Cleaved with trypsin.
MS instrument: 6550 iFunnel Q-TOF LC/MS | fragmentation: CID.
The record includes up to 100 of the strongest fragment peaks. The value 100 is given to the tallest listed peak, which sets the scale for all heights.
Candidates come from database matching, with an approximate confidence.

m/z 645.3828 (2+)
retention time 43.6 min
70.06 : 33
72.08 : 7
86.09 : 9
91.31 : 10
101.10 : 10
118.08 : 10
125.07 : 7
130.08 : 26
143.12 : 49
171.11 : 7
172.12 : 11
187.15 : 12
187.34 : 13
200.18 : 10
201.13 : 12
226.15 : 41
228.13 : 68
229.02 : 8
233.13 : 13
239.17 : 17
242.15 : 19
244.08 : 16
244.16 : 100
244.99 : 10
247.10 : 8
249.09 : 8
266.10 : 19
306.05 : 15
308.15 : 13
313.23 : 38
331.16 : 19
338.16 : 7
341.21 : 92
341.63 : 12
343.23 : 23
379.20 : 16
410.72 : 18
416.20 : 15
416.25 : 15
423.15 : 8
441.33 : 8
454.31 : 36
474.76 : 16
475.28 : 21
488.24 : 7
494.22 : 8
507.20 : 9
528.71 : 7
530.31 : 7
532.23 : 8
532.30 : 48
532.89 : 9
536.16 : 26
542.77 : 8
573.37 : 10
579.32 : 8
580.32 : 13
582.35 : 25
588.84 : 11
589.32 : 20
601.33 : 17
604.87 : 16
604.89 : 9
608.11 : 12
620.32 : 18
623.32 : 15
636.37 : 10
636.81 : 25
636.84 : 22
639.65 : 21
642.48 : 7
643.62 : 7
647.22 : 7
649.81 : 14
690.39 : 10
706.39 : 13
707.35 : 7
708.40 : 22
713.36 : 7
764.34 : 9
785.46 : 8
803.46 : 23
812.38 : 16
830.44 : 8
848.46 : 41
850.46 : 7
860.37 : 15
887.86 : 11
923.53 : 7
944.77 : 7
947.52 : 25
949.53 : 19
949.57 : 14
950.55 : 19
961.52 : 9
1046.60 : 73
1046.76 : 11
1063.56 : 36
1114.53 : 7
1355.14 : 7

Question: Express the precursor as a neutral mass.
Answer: In daltons, 1288.751, from (m/z − 1.00728) × 2.

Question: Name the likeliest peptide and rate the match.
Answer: LGAVLQHEVVPK (prob. 99%)

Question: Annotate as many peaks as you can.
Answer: 244.16 is y2+; 343.23 is y3+; 708.40 is y6+; 949.53 is y8+; 475.28 is y8++; 588.84 is y11++; 242.15 is b3+; 341.21 is b4+; 582.35 is b6+; 848.46 is b8+; 947.52 is b9+; 1046.60 is b10+; 130.08 is y1-NH3+; 226.15 is y2-H2O+; 690.39 is y6-H2O+; 580.32 is y11-NH3++; 830.44 is b8-H2O+; 143.12 is a2+; 636.37 is precursor-H2O++; 228.13 is GAV internal; 70.06 is imm. P; 72.08 is imm. V; 86.09 is imm. L/I

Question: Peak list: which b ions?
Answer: b3, b4, b6, b8, b9 and b10.

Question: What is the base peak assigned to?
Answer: The ion y2+ gives the peak at m/z 244.16; it corresponds to the last 2 residues (PK), charge 1+.

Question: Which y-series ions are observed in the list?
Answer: y2, y3, y6, y8 and y11.